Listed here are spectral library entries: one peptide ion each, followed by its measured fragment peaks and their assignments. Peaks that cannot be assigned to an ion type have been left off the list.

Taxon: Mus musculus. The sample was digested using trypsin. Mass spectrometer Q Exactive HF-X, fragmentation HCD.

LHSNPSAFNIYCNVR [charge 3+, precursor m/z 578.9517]
(120.081,73%) <immonium F>|(136.076,28%) <immonium Y>
(175.120,14%) <y1>|(251.150,20%) <b2>
(262.119,20%) <int(FN)>|(309.654,13%) <b6-H2O++>
(452.226,22%) <b4>|(491.239,44%) <y4>
(618.297,10%) <b6-H2O>|(654.302,100%) <y5>
(689.335,22%) <b7-H2O>|(707.347,37%) <b7>
(767.389,29%) <y6>|(854.416,14%) <b8>
(881.431,25%) <y7>|(968.458,19%) <b9>
Estimated probability: 99%

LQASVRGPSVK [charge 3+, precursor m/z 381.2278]
(84.045,6%) <immonium Q-NH3>|(84.081,27%) <immonium K-NH3>
(86.097,100%) <immonium L/I>|(129.102,33%) <y1-H2O>
(130.086,32%) <y1-NH3>|(147.113,38%) <y1>
(225.124,6%) <b2-NH3>|(242.149,10%) <b2>
(246.180,6%) <y2>|(415.247,8%) <y8++>
(450.767,45%) <y9++>|(505.789,14%) <y10-H2O++>
(506.284,45%) <y10-NH3++>|(514.794,8%) <y10++>
(829.473,6%) <y8>
Estimated probability: 99%